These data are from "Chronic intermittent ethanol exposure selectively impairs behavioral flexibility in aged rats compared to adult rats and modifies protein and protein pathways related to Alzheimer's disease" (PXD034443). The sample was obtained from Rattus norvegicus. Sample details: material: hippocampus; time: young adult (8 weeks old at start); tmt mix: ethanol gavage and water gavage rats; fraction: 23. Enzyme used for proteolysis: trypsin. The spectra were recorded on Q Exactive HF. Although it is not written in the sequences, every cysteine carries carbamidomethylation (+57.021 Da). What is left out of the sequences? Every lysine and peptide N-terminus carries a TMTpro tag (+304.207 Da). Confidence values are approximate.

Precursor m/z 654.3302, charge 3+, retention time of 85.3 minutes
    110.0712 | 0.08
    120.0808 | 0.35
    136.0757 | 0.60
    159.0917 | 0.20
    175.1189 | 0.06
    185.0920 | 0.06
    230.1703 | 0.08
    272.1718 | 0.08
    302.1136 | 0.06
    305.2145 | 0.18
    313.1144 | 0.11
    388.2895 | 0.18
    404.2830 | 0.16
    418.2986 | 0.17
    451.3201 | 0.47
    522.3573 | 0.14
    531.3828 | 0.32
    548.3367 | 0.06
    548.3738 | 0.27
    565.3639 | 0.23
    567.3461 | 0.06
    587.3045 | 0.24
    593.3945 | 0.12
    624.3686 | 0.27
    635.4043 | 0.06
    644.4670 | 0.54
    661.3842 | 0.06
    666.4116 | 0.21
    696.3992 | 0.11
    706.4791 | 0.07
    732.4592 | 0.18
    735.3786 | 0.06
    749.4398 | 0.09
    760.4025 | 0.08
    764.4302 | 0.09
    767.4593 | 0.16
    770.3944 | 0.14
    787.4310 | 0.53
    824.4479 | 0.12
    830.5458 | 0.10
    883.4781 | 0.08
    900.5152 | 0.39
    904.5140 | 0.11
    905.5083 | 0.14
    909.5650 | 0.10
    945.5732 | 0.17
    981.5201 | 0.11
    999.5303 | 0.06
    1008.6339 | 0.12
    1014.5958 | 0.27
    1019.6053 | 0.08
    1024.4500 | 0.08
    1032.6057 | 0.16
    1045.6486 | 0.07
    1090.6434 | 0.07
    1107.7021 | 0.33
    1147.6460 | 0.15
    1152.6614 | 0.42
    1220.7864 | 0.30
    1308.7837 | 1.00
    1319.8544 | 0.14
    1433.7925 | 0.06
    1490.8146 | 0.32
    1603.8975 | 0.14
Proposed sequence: VYEQLCEFVEANR (0.90)
Precursor error: +0.1 ppm
Share of listed intensity explained: 14%
Backbone bonds with an ion: 6 of 12
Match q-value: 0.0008
Protein match: Apical junction component 1 homolog (Ajm1, D3ZTF0)
Taxon: Rattus norvegicus
Neutral mass: 1959.969 Da
Order taken from the database: E3-Q4, C6-E7, F8-N12
Marked peaks: {"120.0808": "imm F", "136.0757": "imm Y", "175.1189": "y1", "305.2145": "intact tag", "404.2830": "b1", "567.3461": "b2", "735.3786": "y6", "824.4479": "b4", "1024.4500": "y8"}